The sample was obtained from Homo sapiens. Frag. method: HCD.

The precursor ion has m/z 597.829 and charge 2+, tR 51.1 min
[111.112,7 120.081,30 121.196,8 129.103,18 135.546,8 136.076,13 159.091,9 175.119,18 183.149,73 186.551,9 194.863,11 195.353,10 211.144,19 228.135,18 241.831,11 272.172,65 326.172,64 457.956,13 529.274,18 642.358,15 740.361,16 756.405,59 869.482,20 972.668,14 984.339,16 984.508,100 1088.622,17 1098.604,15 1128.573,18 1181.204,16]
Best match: PLDINIQEPR (prob. 0.99)
Modifications: none | Formula: C52H87N15O17 | Explained intensity: 64% | Bond coverage: 7 of 9 | Taxon: Homo sapiens | Observed mass: 1193.643 Da
Marked peaks:
mz,ion
984.508,y8
183.149,a2
272.172,y2
326.172,b3
756.405,y6
869.482,y7
211.144,b2
175.119,y1
529.274,y4
228.135,internal IN
642.358,y5